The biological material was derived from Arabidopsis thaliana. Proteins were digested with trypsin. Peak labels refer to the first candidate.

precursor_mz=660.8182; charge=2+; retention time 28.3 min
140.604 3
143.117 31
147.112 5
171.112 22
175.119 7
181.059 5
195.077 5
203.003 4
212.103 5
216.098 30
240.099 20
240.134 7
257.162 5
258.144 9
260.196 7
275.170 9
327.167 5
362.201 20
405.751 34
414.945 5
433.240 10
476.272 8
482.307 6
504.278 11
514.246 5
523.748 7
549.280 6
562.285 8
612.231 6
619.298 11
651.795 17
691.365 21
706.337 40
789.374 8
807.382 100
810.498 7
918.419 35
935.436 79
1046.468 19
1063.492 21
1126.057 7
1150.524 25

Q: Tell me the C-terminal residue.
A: K, lysine.

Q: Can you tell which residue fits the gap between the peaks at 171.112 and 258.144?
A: gap=87.032; residue=serine (S); residue mass=87.032

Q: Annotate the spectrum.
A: 147.112 = y1 +K, 275.170 = y2 +Q, 362.201 = y3 +S, 433.240 = y4 +A, 504.278 = y5 +A, 619.298 = y6 +D, 706.337 = y7 +S, 807.382 = y8 +T, 935.436 = y9 +Q, 1063.492 = y10 +Q, 1150.524 = y11 +S, 171.112 = b2 +GL, 258.144 = b3 +S, 1046.468 = b11, 257.162 = y2-H2O, 789.374 = y8-H2O, 918.419 = y9-NH3, 240.134 = b3-H2O, 143.117 = a2, 216.098 = internal SQ

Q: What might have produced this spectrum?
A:
1. GLSQQTSDAASQK	0.90

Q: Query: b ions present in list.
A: b2, b3 and b11.

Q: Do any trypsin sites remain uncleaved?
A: Zero.